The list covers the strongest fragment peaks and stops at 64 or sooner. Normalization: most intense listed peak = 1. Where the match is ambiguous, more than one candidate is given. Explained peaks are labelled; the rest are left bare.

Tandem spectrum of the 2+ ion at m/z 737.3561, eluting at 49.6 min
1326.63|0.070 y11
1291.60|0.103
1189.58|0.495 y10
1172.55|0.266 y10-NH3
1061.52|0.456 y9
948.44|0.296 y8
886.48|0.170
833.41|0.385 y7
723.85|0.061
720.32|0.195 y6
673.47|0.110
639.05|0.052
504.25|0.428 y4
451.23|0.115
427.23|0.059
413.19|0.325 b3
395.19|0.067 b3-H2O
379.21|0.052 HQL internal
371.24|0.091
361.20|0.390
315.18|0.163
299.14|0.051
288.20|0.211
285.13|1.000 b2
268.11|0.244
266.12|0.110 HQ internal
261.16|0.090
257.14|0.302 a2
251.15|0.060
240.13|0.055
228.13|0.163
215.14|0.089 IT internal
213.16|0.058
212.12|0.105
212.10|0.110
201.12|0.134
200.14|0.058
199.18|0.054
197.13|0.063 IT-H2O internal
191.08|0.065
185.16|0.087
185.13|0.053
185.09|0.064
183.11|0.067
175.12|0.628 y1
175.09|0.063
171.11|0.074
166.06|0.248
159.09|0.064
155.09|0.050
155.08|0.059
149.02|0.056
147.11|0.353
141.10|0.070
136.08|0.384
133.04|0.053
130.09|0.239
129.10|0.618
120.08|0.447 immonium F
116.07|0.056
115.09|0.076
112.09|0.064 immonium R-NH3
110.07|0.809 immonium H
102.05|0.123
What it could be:
* FHQLDITDQNSR (99%)
Mass error: -2.1 ppm
Measured neutral mass: 1472.698 Da
Order not fixed by the main ion series: T7-D8, Q9-S11

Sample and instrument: Species of origin: Schistosoma mansoni. Peptides were produced with trypsin as the protease.